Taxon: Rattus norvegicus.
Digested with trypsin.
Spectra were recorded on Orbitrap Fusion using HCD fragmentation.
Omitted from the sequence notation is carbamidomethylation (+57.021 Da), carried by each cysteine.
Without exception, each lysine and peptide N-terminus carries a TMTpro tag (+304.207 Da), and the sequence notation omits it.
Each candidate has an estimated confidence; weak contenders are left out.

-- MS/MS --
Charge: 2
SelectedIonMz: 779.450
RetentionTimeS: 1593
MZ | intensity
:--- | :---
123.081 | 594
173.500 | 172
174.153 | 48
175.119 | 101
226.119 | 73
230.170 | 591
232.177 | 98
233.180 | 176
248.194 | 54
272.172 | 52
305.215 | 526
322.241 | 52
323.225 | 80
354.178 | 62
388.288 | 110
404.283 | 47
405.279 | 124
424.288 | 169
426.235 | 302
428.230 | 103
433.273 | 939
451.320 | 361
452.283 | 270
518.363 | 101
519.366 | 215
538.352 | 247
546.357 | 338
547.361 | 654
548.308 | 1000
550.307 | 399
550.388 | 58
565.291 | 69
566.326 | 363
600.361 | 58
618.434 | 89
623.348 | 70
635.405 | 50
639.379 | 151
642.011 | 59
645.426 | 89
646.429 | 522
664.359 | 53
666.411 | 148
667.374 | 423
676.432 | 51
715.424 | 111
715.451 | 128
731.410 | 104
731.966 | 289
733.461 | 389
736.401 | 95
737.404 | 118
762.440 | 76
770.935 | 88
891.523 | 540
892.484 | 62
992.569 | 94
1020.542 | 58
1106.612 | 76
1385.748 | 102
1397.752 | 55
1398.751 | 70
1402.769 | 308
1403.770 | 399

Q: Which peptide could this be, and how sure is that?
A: FNTPQQSK (confident)

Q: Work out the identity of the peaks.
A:
mz,ion
891.52,y5
305.22,intact tag
667.37,b3
566.33,b2
451.32,y1
452.28,b1
538.35,y2
424.29,a1
639.38,a3
666.41,y3
992.57,y6
770.94,p-NH3²⁺
1106.61,y7
354.18,internal PQQ
892.48,b5
1020.54,b6

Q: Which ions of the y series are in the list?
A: y1, y2, y3, y5, y6 and y7.

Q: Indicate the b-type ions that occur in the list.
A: b1, b2, b3, b5 and b6.

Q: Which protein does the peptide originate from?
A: Obg-like ATPase 1 (Ola1, A0JPJ7), residues 387 to 394.